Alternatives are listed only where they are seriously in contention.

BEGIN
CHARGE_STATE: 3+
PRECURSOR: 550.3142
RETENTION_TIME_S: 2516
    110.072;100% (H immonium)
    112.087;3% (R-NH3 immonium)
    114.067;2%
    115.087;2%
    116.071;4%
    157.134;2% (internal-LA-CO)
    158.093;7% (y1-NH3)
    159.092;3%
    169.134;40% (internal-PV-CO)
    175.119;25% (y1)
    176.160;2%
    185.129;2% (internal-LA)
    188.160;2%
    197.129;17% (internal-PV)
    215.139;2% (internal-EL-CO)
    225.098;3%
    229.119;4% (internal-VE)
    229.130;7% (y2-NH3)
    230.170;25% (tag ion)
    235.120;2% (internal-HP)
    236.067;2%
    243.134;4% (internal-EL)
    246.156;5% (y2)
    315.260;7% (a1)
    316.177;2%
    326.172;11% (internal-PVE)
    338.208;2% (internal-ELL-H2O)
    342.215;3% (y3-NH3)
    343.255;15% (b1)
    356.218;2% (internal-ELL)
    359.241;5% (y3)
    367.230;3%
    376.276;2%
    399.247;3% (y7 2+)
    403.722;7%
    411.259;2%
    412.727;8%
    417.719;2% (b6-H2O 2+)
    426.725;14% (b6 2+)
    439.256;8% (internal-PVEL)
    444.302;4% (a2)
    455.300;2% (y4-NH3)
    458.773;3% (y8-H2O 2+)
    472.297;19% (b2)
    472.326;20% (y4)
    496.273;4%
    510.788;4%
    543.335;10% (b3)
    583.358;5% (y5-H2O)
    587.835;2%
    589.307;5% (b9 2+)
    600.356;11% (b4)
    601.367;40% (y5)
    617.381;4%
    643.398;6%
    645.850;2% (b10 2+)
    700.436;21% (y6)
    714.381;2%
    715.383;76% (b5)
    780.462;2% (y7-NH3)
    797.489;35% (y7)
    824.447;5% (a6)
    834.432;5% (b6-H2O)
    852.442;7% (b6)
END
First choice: (+229.16)-LEAGDHPVELLAR [0.99]
Mods: a TMT 6/10/11-plex tag on the N-terminus
Elemental formula: C70[13C]4H122N19[15N]O22
Matched intensity: 90%
Bonds covered: 12 of 12
Source protein: SPARC (Sparc, P07214)
Location: 205-217
Precursor neutral mass: 1647.921 Da
Residues whose order the peaks leave open: none

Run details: Source organism: Mus musculus. The digesting enzyme was trypsin. Precursors were fragmented using HCD; instrument: Q Exactive.